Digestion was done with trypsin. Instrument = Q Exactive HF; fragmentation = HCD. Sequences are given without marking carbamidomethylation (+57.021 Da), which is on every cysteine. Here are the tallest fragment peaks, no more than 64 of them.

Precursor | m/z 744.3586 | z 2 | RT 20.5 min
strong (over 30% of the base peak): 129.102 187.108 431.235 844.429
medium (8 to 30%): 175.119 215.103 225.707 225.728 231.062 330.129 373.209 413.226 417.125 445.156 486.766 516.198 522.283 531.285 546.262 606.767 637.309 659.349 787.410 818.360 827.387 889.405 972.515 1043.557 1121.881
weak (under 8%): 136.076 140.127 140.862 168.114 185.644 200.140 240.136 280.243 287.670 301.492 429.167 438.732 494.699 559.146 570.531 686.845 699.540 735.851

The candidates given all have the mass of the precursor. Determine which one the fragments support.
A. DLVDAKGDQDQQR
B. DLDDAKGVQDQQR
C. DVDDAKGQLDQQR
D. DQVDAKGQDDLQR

Answer: C (DVDDAKGQLDQQR).

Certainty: 99%
Fragment ions:
mz,ion
175.119,y1
187.108,a2
200.140,internal AK
215.103,b2
231.062,internal DD
330.129,b3
413.226,y3-H2O
431.235,y3
445.156,b4
486.766,y8^2
516.198,b5
522.283,y9^2
546.262,y4
637.309,y11^2
659.349,y5
686.845,y12^2
735.851,precursor-NH3^2
787.410,y6
827.387,y7-NH3
844.429,y7
972.515,y8
1043.557,y9